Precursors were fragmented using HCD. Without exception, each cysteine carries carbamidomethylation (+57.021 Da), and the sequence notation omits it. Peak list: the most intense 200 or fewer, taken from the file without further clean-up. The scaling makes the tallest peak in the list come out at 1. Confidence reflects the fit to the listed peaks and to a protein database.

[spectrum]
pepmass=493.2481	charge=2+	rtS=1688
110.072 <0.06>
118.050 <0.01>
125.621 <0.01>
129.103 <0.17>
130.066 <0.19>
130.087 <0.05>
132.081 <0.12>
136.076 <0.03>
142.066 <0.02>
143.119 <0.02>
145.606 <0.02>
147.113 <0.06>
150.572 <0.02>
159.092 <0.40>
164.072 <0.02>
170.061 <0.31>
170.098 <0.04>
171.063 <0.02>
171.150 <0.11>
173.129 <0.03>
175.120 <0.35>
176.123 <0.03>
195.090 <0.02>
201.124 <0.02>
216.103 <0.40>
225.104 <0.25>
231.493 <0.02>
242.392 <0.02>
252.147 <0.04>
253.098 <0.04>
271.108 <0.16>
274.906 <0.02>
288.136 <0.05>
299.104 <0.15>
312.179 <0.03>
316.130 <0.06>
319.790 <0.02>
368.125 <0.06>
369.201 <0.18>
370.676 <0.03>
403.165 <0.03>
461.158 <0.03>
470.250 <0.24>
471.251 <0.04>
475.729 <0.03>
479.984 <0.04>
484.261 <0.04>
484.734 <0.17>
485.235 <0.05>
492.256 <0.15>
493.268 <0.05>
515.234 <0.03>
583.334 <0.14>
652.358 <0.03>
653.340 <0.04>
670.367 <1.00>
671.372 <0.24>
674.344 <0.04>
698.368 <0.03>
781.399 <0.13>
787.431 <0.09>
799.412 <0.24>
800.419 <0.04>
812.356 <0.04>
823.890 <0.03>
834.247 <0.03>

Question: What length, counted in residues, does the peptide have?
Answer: Peptide length = 8 residues.

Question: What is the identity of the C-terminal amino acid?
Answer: Arginine [R].

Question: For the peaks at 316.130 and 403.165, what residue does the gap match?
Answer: The gap amounts to 87.035; the matching residue is serine (S) at residue mass 87.032.

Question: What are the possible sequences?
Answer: WESLTGHR (confident)

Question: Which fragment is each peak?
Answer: 670.367 [y(6)]; 159.092 [immonium W]; 175.120 [y(1)]; 470.250 [y(4)]; 671.372 [y(6)+i]; 799.412 [y(7)]; 369.201 [y(3)]; 484.734 [p-NH3^2]; 583.334 [y(5)]; 781.399 [y(7)-H2O]; 316.130 [b(2)]; 110.072 [immonium H]; 485.235 [p-NH3^2+i]; 288.136 [a(2)]; 800.419 [y(7)+i]; 471.251 [y(4)+i]; 653.340 [y(6)-NH3]; 403.165 [b(3)]; 652.358 [y(6)-H2O]; 173.129 [SL-CO internal]; 312.179 [y(2)]; 176.123 [y(1)+i]; 201.124 [SL internal]; 195.090 [GH internal]